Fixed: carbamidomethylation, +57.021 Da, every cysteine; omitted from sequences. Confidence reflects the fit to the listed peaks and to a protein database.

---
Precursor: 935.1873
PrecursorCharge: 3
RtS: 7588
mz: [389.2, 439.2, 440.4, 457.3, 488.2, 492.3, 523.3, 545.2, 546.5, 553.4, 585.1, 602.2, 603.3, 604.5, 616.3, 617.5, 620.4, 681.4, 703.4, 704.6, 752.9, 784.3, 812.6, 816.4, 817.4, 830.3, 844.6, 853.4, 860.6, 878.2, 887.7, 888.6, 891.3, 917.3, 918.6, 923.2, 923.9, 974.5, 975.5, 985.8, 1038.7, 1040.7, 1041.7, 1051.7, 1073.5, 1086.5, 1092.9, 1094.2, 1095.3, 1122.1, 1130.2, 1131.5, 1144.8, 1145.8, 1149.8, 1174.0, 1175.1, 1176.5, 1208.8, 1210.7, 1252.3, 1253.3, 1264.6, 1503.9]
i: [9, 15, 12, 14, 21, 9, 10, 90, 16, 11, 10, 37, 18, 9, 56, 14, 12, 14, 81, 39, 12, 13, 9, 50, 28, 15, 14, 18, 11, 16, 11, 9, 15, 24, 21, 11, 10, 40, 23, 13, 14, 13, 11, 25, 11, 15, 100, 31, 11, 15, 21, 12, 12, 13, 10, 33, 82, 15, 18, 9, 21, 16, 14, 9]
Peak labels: y(3)+ 389.2 | b(5)-H2O+ 439.2 | b(5)+ 457.3 | y(4)+ 488.2 | y(5)+ 545.2 | b(6)-H2O+ 602.2 | b(6)-H2O+ M+1 603.3 | y(6)+ 616.3 | y(6)+ M+1 617.5 | b(6)+ 620.4 | y(7)+ 703.4 | y(7)+ M+1 704.6 | y(8)+ 816.4 | y(8)+ M+1 817.4 | b(16)++ 830.3 | y(10)+ 974.5 | y(10)+ M+1 975.5 | b(11)+ or y(11)+ 1073.5 | y(22)++ 1092.9 | b(23)++ 1130.2 | b(24)-H2O++ 1149.8 | y(23)++ 1174.0 | y(25)++ 1252.3 | b(26)++ 1264.6 | y(15)+ 1503.9
Top hit: ATQGVYPPASTVKPYVAVSALSAGVITR [0.99]
Modifications: none; Molecular formula: C127H207N33O38; Precursor error: +4.3 ppm; Share of listed intensity explained: 56%; Backbone bonds with an ion: 13 of 27; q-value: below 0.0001; Precursor neutral mass: 2802.540 Da; Order taken from the database: A1-Q3, G4-V5, P7-K13, P14-V16, A17-V18, S19-A20, T27-R28

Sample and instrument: The sample analysed here came from Escherichia coli. Experimental condition: material: cells. Digested with trypsin. The instrument in this experiment was LTQ Orbitrap Elite; ions were fragmented by CID. Fragment m/z values are accurate only to about 0.5.